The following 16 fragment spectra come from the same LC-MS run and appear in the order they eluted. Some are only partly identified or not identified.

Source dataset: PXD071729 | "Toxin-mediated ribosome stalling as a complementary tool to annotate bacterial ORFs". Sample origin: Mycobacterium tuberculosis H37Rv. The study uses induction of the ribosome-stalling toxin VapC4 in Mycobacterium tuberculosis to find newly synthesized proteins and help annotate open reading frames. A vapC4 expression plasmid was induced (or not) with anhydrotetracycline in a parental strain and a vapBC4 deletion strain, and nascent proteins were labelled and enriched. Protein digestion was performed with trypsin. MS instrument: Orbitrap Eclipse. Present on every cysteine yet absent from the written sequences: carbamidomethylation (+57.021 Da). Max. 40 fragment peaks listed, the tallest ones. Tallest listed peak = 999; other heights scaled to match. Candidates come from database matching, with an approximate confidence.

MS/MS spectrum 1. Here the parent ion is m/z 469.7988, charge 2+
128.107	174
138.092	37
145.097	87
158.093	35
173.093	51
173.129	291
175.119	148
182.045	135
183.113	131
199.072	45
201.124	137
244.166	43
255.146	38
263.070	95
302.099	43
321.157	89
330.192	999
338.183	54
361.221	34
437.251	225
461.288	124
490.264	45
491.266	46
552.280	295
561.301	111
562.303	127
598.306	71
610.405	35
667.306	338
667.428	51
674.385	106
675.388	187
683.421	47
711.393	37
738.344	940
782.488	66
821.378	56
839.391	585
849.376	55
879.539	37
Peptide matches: {"RVVAALGPR": "90%"}
Modifications: none; Matched intensity: 9%; Protein match: Conserved protein (Rv3463, I6X7D4); Protein positions: 135-143; Neutral mass: 937.583 Da; Stretches of unproven order: V3-L6
Fragment assignments:
128.107	174	?
138.092	37	?
145.097	87	?
158.093	35	y1-NH3
173.093	51	?
173.129	291	?
175.119	148	y1
182.045	135	?
183.113	131	?
199.072	45	?
201.124	137	?
244.166	43	?
255.146	38	y2-NH3
263.070	95	?
302.099	43	?
321.157	89	?
330.192	999	?
338.183	54	?
361.221	34	?
437.251	225	?
461.288	124	p-NH3++
490.264	45	?
491.266	46	?
552.280	295	?
561.301	111	?
562.303	127	?
598.306	71	?
610.405	35	b6
667.306	338	?
667.428	51	b7
674.385	106	?
675.388	187	?
683.421	47	y7
711.393	37	?
738.344	940	?
782.488	66	y8
821.378	56	?
839.391	585	?
849.376	55	?
879.539	37	?
Apparently also in the isolation window: VTADDVYR [z=2] - 201.124 [b2], 338.183 [y2], 437.251 [y3], 552.280 [y4], 667.306 [y5], 738.344 [y6], 839.391 [y7]

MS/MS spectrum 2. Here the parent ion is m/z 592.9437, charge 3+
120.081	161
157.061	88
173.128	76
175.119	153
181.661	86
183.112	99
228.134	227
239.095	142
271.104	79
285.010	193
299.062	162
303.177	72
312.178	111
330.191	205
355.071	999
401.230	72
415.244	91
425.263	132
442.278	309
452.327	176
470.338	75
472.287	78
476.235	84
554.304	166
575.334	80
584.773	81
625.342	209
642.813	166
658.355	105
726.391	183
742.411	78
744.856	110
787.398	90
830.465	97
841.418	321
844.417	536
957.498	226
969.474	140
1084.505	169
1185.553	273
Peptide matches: {"GGSSGFVTDQDTAELHR": "99%"}
Modifications: none; Matched intensity: 37%; Protein match: Esterase Rv0045c (Rv0045c, I6XU97); Protein positions: 245-261; Neutral mass: 1775.809 Da; Stretches of unproven order: G1-S4, G5-F6
Fragment assignments:
120.081	161	Imm-F
157.061	88	?
173.128	76	?
175.119	153	y1
181.661	86	?
183.112	99	?
228.134	227	?
239.095	142	?
271.104	79	b4-H2O
285.010	193	?
299.062	162	?
303.177	72	?
312.178	111	y2
330.191	205	?
355.071	999	?
401.230	72	?
415.244	91	?
425.263	132	y3
442.278	309	?
452.327	176	?
470.338	75	?
472.287	78	?
476.235	84	y8-H2O++
554.304	166	y4
575.334	80	?
584.773	81	y10-NH3++
625.342	209	y5
642.813	166	y11++
658.355	105	?
726.391	183	y6
742.411	78	?
744.856	110	y13++
787.398	90	?
830.465	97	?
841.418	321	y7
844.417	536	?
957.498	226	?
969.474	140	y8
1084.505	169	y9
1185.553	273	y10
Apparently also in the isolation window: GAVLGETDPVAR [z=2] - 228.134 [b3], 442.278 [y4], 658.355 [y6], 787.398 [y7], 844.417 [y8], 957.498 [y9]

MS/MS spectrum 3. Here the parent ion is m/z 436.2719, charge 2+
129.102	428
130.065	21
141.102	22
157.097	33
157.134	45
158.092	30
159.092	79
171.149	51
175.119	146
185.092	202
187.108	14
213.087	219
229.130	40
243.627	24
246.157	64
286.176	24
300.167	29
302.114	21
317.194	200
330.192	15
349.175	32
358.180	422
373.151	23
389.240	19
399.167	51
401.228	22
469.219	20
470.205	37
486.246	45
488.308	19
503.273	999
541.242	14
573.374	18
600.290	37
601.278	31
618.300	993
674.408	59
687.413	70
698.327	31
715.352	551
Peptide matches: {"AINSVVLR": "90%"}
Modifications: none; Matched intensity: 6%; Protein match: L-asparagine permease 2 (ansP2, P9WQM7); Protein positions: 248-255; Neutral mass: 870.529 Da; Stretches of unproven order: A1-I2, S4-L7
Fragment assignments:
129.102	428	?
130.065	21	?
141.102	22	?
157.097	33	?
157.134	45	a2
158.092	30	y1-NH3
159.092	79	?
171.149	51	?
175.119	146	y1
185.092	202	?
187.108	14	?
213.087	219	?
229.130	40	?
243.627	24	?
246.157	64	?
286.176	24	?
300.167	29	?
302.114	21	?
317.194	200	?
330.192	15	?
349.175	32	?
358.180	422	?
373.151	23	?
389.240	19	?
399.167	51	?
401.228	22	?
469.219	20	?
470.205	37	?
486.246	45	?
488.308	19	?
503.273	999	?
541.242	14	?
573.374	18	y5
600.290	37	?
601.278	31	?
618.300	993	?
674.408	59	?
687.413	70	y6
698.327	31	?
715.352	551	?
Apparently also in the isolation window: GVPDWAAR [z=2] - 157.097 [b2], 246.157 [y2], 317.194 [y3], 503.273 [y4], 618.300 [y5], 715.352 [y6]

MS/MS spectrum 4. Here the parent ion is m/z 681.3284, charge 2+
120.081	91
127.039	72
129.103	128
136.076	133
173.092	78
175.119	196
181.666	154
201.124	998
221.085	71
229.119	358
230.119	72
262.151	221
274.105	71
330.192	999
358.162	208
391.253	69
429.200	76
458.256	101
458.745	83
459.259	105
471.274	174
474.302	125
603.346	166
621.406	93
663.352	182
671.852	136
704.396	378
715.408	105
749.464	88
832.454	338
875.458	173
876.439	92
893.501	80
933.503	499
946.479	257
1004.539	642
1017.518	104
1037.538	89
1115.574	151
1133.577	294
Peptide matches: {"ASDAAACALDLQR": "90%"}
Modifications: only the fixed ones; Matched intensity: 9%; Protein match: Uncharacterized protein Rv0891c (Rv0891c, P9WMV1); Protein positions: 151-163; Neutral mass: 1360.642 Da; Stretches of unproven order: A1-D3, A6-C7, A8-Q12
Fragment assignments:
120.081	91	?
127.039	72	?
129.103	128	?
136.076	133	?
173.092	78	?
175.119	196	y1
181.666	154	?
201.124	998	?
221.085	71	?
229.119	358	?
230.119	72	?
262.151	221	?
274.105	71	b3
330.192	999	?
358.162	208	?
391.253	69	?
429.200	76	?
458.256	101	?
458.745	83	?
459.259	105	?
471.274	174	?
474.302	125	?
603.346	166	?
621.406	93	?
663.352	182	?
671.852	136	?
704.396	378	?
715.408	105	y6
749.464	88	?
832.454	338	?
875.458	173	?
876.439	92	?
893.501	80	?
933.503	499	?
946.479	257	y8
1004.539	642	?
1017.518	104	y9
1037.538	89	?
1115.574	151	?
1133.577	294	?
Apparently also in the isolation window: DLEATQTELVSR [z=2] - 229.119 [b2], 262.151 [y2], 358.162 [b3], 429.200 [b4], 474.302 [y4], 603.346 [y5], 704.396 [y6], 832.454 [y7], 933.503 [y8], 1004.539 [y9], 1133.577 [y10]

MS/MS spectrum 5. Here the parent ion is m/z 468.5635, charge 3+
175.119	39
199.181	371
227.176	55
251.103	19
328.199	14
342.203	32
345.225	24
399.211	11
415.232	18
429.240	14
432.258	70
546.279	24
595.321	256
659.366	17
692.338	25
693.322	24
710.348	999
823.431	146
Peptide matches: {"CTVADPTLFSHR": "90%"}
Modifications: only the fixed ones; Matched intensity: 5%; Protein match: Purine nucleoside phosphorylase Rv2149c (Rv2149c, P9WKD5); Protein positions: 224-235; Neutral mass: 1402.669 Da; Stretches of unproven order: C1-D5, P6-T7, S10-H11
Fragment assignments:
175.119	39	y1
199.181	371	?
227.176	55	?
251.103	19	?
328.199	14	?
342.203	32	?
345.225	24	?
399.211	11	y3
415.232	18	?
429.240	14	y7++
432.258	70	?
546.279	24	y4
595.321	256	?
659.366	17	y5
692.338	25	?
693.322	24	?
710.348	999	?
823.431	146	?
Apparently also in the isolation window: LIDYSGLR [z=2] - 227.176 [b2], 342.203 [b3], 345.225 [y3], 432.258 [y4], 595.321 [y5], 710.348 [y6], 823.431 [y7]

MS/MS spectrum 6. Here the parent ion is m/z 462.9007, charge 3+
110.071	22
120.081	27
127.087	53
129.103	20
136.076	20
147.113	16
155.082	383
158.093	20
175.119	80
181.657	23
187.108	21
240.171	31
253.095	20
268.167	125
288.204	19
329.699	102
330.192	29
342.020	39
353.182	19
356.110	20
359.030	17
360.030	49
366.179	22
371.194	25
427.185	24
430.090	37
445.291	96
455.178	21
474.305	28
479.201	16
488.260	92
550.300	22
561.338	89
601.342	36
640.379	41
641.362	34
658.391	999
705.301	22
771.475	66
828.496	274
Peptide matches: {"EEDVVDVINQAR": "90%"}
Modifications: none; Matched intensity: 9%; Protein match: Acetolactate synthase large subunit IlvB1 (ilvB1, P9WG41); Protein positions: 557-568; Neutral mass: 1385.680 Da; Stretches of unproven order: E1-V7, N9-A11
Fragment assignments:
110.071	22	?
120.081	27	?
127.087	53	?
129.103	20	?
136.076	20	?
147.113	16	?
155.082	383	?
158.093	20	y1-NH3
175.119	80	y1
181.657	23	?
187.108	21	?
240.171	31	?
253.095	20	?
268.167	125	?
288.204	19	?
329.699	102	?
330.192	29	?
342.020	39	?
353.182	19	?
356.110	20	b3-H2O
359.030	17	?
360.030	49	?
366.179	22	?
371.194	25	?
427.185	24	?
430.090	37	?
445.291	96	?
455.178	21	b4-H2O
474.305	28	?
479.201	16	?
488.260	92	y4
550.300	22	?
561.338	89	?
601.342	36	y5
640.379	41	?
641.362	34	?
658.391	999	?
705.301	22	?
771.475	66	?
828.496	274	?

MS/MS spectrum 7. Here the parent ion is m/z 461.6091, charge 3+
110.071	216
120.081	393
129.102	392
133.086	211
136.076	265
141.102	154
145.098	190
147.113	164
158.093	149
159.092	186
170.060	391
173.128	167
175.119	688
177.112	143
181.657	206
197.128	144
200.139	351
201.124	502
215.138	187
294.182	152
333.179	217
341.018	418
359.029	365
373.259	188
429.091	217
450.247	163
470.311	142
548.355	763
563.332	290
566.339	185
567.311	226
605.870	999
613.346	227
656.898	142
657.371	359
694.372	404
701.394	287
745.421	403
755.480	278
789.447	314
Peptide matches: {"ATDALRPLTAVVR": "90%"}
Modifications: none; Matched intensity: 27%; Protein match: Uncharacterized protein Rv1486c (Rv1486c, P9WLX3); Protein positions: 259-271; Neutral mass: 1381.805 Da; Stretches of unproven order: A1-T2, A4-R6, P7-A10
Fragment assignments:
110.071	216	?
120.081	393	?
129.102	392	?
133.086	211	?
136.076	265	?
141.102	154	?
145.098	190	a2
147.113	164	?
158.093	149	y1-NH3
159.092	186	?
170.060	391	?
173.128	167	?
175.119	688	y1
177.112	143	?
181.657	206	?
197.128	144	?
200.139	351	?
201.124	502	?
215.138	187	?
294.182	152	?
333.179	217	?
341.018	418	?
359.029	365	?
373.259	188	y3
429.091	217	?
450.247	163	?
470.311	142	?
548.355	763	y10++
563.332	290	?
566.339	185	?
567.311	226	?
605.870	999	y11++
613.346	227	?
656.898	142	?
657.371	359	?
694.372	404	?
701.394	287	?
745.421	403	?
755.480	278	y7
789.447	314	?

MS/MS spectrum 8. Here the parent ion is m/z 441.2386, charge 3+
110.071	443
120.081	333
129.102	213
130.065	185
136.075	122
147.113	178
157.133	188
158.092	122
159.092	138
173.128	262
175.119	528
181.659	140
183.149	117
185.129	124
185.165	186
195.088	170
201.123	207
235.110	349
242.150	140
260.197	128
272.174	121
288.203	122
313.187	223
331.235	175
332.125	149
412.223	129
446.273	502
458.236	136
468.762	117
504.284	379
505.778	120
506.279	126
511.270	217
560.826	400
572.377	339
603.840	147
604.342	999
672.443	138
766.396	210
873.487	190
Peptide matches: {"DFSASELGAIAIK": "90%"}
Modifications: none; Matched intensity: 22%; Protein match: Probable acetyl-CoA acetyltransferase (fadA4, P9WG69); Protein positions: 23-35; Neutral mass: 1320.694 Da; Stretches of unproven order: F2-L7, G8-I10
Fragment assignments:
110.071	443	?
120.081	333	Imm-F
129.102	213	y1-H2O
130.065	185	?
136.075	122	?
147.113	178	y1
157.133	188	?
158.092	122	?
159.092	138	?
173.128	262	?
175.119	528	?
181.659	140	?
183.149	117	?
185.129	124	?
185.165	186	?
195.088	170	?
201.123	207	?
235.110	349	a2
242.150	140	?
260.197	128	y2
272.174	121	?
288.203	122	?
313.187	223	?
331.235	175	y3
332.125	149	b3-H2O
412.223	129	?
446.273	502	?
458.236	136	?
468.762	117	?
504.284	379	?
505.778	120	?
506.279	126	?
511.270	217	?
560.826	400	?
572.377	339	y6
603.840	147	y12++
604.342	999	?
672.443	138	?
766.396	210	?
873.487	190	?

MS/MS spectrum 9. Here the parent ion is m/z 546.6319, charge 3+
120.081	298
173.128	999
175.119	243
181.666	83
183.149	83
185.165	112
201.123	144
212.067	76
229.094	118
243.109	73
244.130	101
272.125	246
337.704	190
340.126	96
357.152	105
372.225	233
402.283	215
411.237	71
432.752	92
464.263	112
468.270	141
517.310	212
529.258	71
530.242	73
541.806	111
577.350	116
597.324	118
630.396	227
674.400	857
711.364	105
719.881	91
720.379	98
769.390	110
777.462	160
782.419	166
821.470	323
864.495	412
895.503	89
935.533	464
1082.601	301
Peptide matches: {"VILDDVTLSFYPGAK": "60%"}
Neutral mass: 1636.874 Da
Fragment assignments:
120.081	298	Imm-F
173.128	999	?
175.119	243	?
181.666	83	?
183.149	83	?
185.165	112	a2
201.123	144	y2-NH3
212.067	76	?
229.094	118	?
243.109	73	?
244.130	101	?
272.125	246	?
337.704	190	?
340.126	96	?
357.152	105	?
372.225	233	y4
402.283	215	?
411.237	71	?
432.752	92	?
464.263	112	?
468.270	141	?
517.310	212	?
529.258	71	?
530.242	73	?
541.806	111	y10++
577.350	116	?
597.324	118	?
630.396	227	?
674.400	857	?
711.364	105	?
719.881	91	?
720.379	98	?
769.390	110	y7
777.462	160	?
782.419	166	?
821.470	323	?
864.495	412	?
895.503	89	?
935.533	464	?
1082.601	301	y10
Apparently also in the isolation window: SLNNQFASFIDKVR [z=3] - 175.119 [y1], 402.283 [y3], 517.310 [y4], 630.396 [y5], 777.462 [y6], 864.495 [y7], 935.533 [y8]

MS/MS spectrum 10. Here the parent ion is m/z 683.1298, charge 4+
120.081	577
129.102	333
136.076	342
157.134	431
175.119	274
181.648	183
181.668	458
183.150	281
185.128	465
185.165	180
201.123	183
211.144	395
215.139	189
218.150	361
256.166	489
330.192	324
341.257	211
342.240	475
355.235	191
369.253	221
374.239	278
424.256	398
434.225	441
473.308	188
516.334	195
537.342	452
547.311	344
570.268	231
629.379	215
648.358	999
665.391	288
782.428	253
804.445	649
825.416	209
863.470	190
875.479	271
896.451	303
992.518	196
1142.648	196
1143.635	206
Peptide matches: {"IAAIVASAIEYEIKDPGLAGVTITDAK": "90%"}
Modifications: none; Matched intensity: 48%; Protein match: Ribosome-binding factor A (rbfA, P9WHJ7); Protein positions: 14-40; Neutral mass: 2728.490 Da; Stretches of unproven order: I1-A2, V5-D15, P16-L18, G20-V21, T24-D25, A26-K27
Fragment assignments:
120.081	577	?
129.102	333	y1-H2O
136.076	342	Imm-Y
157.134	431	a2
175.119	274	?
181.648	183	?
181.668	458	?
183.150	281	?
185.128	465	b2
185.165	180	?
201.123	183	y2-NH3
211.144	395	?
215.139	189	internal TI
218.150	361	y2
256.166	489	b3
330.192	324	?
341.257	211	a4
342.240	475	?
355.235	191	internal AAIV
369.253	221	b4
374.239	278	?
424.256	398	?
434.225	441	y4
473.308	188	?
516.334	195	?
537.342	452	?
547.311	344	y5
570.268	231	?
629.379	215	?
648.358	999	y6
665.391	288	?
782.428	253	?
804.445	649	y8
825.416	209	?
863.470	190	?
875.479	271	y9
896.451	303	?
992.518	196	?
1142.648	196	y12
1143.635	206	?

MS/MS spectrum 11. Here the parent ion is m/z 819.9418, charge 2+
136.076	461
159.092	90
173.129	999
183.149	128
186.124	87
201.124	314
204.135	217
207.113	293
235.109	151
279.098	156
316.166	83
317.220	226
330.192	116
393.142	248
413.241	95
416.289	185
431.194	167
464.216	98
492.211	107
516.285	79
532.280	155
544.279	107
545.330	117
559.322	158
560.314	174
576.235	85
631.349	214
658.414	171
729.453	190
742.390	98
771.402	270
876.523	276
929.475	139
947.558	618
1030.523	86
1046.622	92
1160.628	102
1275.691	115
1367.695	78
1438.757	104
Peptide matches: {"TVYDNVAFALEVIGK": "99%"}
Modifications: none; Matched intensity: 64%; Protein match: Cell division ATP-binding protein FtsE (ftsE, O05779); Protein positions: 97-111; Neutral mass: 1637.869 Da; Stretches of unproven order: T1-V2, D4-N5, G14-K15
Fragment assignments:
136.076	461	Imm-Y
159.092	90	?
173.129	999	a2
183.149	128	?
186.124	87	y2-H2O
201.124	314	b2
204.135	217	y2
207.113	293	?
235.109	151	?
279.098	156	internal YD
316.166	83	?
317.220	226	y3
330.192	116	?
393.142	248	internal YDN
413.241	95	internal ALEV
416.289	185	y4
431.194	167	?
464.216	98	?
492.211	107	internal VYDN
516.285	79	?
532.280	155	?
544.279	107	?
545.330	117	y5
559.322	158	?
560.314	174	?
576.235	85	b5-NH3
631.349	214	?
658.414	171	y6
729.453	190	y7
742.390	98	?
771.402	270	?
876.523	276	y8
929.475	139	?
947.558	618	y9
1030.523	86	?
1046.622	92	y10
1160.628	102	?
1275.691	115	y12
1367.695	78	?
1438.757	104	y13
Apparently also in the isolation window: AYAPFADLIWM[Oxidation]ETGTPDLEAAR [z=3] - 235.109 [b2], 559.322 [y5], 771.402 [y7], 929.475 [y9], 1030.523 [y10]

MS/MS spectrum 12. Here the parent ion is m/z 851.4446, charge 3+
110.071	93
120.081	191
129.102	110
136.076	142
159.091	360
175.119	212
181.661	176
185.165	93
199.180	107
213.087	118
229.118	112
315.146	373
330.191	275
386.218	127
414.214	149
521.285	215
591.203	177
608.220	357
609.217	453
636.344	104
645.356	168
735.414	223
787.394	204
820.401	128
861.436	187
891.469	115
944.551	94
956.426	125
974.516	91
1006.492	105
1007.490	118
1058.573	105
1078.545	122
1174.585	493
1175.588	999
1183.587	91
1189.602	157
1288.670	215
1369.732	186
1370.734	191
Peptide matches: {"GVLHSAAVVEDATLTNITDELIDR": "90%"}
Modifications: none; Matched intensity: 18%; Protein match: Probable multifunctional mycocerosic acid synthase membrane-associated Mas (mas, I6Y231); Protein positions: 1847-1870; Neutral mass: 2551.312 Da; Stretches of unproven order: G1-A7, V9-D11, A12-L14, T15-N16, T18-D19, E20-D23
Fragment assignments:
110.071	93	Imm-H
120.081	191	?
129.102	110	a2
136.076	142	?
159.091	360	?
175.119	212	y1
181.661	176	?
185.165	93	?
199.180	107	?
213.087	118	?
229.118	112	?
315.146	373	?
330.191	275	?
386.218	127	?
414.214	149	?
521.285	215	?
591.203	177	?
608.220	357	?
609.217	453	?
636.344	104	b7
645.356	168	y5
735.414	223	b8
787.394	204	?
820.401	128	?
861.436	187	y7
891.469	115	?
944.551	94	?
956.426	125	?
974.516	91	y8
1006.492	105	?
1007.490	118	?
1058.573	105	?
1078.545	122	b11
1174.585	493	?
1175.588	999	?
1183.587	91	?
1189.602	157	y10
1288.670	215	?
1369.732	186	?
1370.734	191	?
Apparently also in the isolation window: AGWVLPADAIADFAAGR [z=2] - 315.146 [b3], 414.214 [b4], 521.285 [y5], 891.469 [y9], 1006.492 [y10], 1174.585 [y12]

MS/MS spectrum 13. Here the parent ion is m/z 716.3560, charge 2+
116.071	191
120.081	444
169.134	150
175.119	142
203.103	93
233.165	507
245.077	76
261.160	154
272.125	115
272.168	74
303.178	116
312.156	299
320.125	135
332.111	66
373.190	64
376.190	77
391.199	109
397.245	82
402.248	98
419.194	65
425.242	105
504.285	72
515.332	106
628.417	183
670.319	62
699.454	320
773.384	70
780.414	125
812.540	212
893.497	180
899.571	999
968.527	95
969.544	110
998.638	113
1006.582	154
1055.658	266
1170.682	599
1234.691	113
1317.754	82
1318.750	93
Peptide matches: {"SAADLMLALVDESP": "60%"}
Neutral mass: 1430.697 Da
Fragment assignments:
116.071	191	y1
120.081	444	?
169.134	150	?
175.119	142	?
203.103	93	y2
233.165	507	?
245.077	76	?
261.160	154	?
272.125	115	?
272.168	74	?
303.178	116	?
312.156	299	?
320.125	135	?
332.111	66	?
373.190	64	?
376.190	77	?
391.199	109	?
397.245	82	?
402.248	98	?
419.194	65	?
425.242	105	?
504.285	72	?
515.332	106	?
628.417	183	?
670.319	62	?
699.454	320	?
773.384	70	b8
780.414	125	?
812.540	212	?
893.497	180	?
899.571	999	?
968.527	95	?
969.544	110	?
998.638	113	?
1006.582	154	?
1055.658	266	?
1170.682	599	?
1234.691	113	?
1317.754	82	?
1318.750	93	?

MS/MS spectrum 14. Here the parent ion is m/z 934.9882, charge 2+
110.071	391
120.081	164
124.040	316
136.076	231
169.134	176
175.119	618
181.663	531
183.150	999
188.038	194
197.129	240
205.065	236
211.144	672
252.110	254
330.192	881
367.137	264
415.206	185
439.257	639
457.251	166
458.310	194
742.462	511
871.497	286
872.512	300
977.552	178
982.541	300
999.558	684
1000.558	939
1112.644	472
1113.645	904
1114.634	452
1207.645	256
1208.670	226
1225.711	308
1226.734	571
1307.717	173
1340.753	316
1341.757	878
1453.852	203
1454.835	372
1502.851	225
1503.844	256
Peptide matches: {"HNDPVVMVAAYELLAAR": "90%"}
Modifications: none; Matched intensity: 17%; Protein match: 4-hydroxy-3-methylbut-2-en-1-yl diphosphate synthase (flavodoxin) (ispG, P9WKG3); Protein positions: 192-208; Neutral mass: 1867.962 Da; Stretches of unproven order: H1-N2, P4-V6, M7-V8, A9-A16
Fragment assignments:
110.071	391	Imm-H
120.081	164	?
124.040	316	?
136.076	231	Imm-Y
169.134	176	?
175.119	618	y1
181.663	531	?
183.150	999	?
188.038	194	?
197.129	240	?
205.065	236	?
211.144	672	?
252.110	254	b2
330.192	881	?
367.137	264	b3
415.206	185	?
439.257	639	?
457.251	166	?
458.310	194	?
742.462	511	?
871.497	286	?
872.512	300	?
977.552	178	y9
982.541	300	?
999.558	684	?
1000.558	939	?
1112.644	472	?
1113.645	904	?
1114.634	452	?
1207.645	256	y11
1208.670	226	?
1225.711	308	?
1226.734	571	?
1307.717	173	?
1340.753	316	?
1341.757	878	?
1453.852	203	?
1454.835	372	?
1502.851	225	y14
1503.844	256	y14 M+1
Apparently also in the isolation window: GM[Oxidation]PLLDLIQEGNLGLIR [z=2] - 205.065 [b2], 458.310 [y4], 742.462 [y7], 871.497 [y8], 999.558 [y9], 1112.644 [y10], 1340.753 [y12]

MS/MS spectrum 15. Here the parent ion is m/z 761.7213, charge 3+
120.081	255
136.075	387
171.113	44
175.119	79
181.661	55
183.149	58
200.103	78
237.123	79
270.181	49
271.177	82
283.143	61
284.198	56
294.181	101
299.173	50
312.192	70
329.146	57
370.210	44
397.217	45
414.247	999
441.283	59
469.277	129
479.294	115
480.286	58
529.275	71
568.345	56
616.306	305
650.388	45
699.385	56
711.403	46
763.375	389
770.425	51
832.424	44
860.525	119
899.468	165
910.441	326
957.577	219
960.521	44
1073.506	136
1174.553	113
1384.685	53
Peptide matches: {"AGAVGLVMAEPLTYFFSDPAAR": "99%"}
Modifications: none; Matched intensity: 79%; Protein match: HTH-type transcriptional regulator Rv3575c (Rv3575c, P96857); Protein positions: 67-88; Neutral mass: 2282.142 Da; Stretches of unproven order: A1-A3, G5-L6, P11-L12, P19-A21
Fragment assignments:
120.081	255	Imm-F
136.075	387	Imm-Y
171.113	44	internal AV
175.119	79	y1
181.661	55	?
183.149	58	?
200.103	78	b3
237.123	79	?
270.181	49	internal VGL
271.177	82	a4
283.143	61	?
284.198	56	?
294.181	101	internal PLT-H2O
299.173	50	b4
312.192	70	internal PLT
329.146	57	?
370.210	44	?
397.217	45	y4-NH3
414.247	999	y4
441.283	59	a6
469.277	129	b6
479.294	115	?
480.286	58	?
529.275	71	y5
568.345	56	b7
616.306	305	y6
650.388	45	?
699.385	56	b8
711.403	46	?
763.375	389	y7
770.425	51	b9
832.424	44	?
860.525	119	?
899.468	165	b10
910.441	326	y8
957.577	219	?
960.521	44	?
1073.506	136	y9
1174.553	113	y10
1384.685	53	y12

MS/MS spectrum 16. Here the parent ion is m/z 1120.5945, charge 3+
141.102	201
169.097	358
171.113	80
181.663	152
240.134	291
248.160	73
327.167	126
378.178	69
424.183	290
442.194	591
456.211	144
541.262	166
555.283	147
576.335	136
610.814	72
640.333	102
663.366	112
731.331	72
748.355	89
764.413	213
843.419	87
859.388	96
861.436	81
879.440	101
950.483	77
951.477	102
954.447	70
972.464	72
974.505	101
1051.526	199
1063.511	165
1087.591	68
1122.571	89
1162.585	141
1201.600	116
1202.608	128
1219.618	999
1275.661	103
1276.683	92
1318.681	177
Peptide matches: {"VAMLGLTFDDVLLLPAASDVVPATADTSSQLTK": "90%"}
Modifications: none; Matched intensity: 74%; Protein match: Inosine-5'-monophosphate dehydrogenase (guaB, P9WKI7); Protein positions: 40-72; Neutral mass: 3358.762 Da; Stretches of unproven order: V1-A2, M3-D10, L13-V20, S29-L31, T32-K33
Fragment assignments:
141.102	201	internal PA-CO
169.097	358	internal PA
171.113	80	b2
181.663	152	?
240.134	291	internal PAA
248.160	73	y2
327.167	126	internal PAAS
378.178	69	?
424.183	290	?
442.194	591	internal PAASD
456.211	144	internal PATAD
541.262	166	internal PAASDV
555.283	147	?
576.335	136	y5
610.814	72	?
640.333	102	?
663.366	112	y6
731.331	72	?
748.355	89	?
764.413	213	y7
843.419	87	?
859.388	96	?
861.436	81	y8-H2O
879.440	101	y8
950.483	77	y9
951.477	102	?
954.447	70	?
972.464	72	?
974.505	101	?
1051.526	199	y10
1063.511	165	b10
1087.591	68	?
1122.571	89	y11
1162.585	141	b11
1201.600	116	y12-H2O
1202.608	128	y12-H2O M+1
1219.618	999	y12
1275.661	103	b12
1276.683	92	?
1318.681	177	y13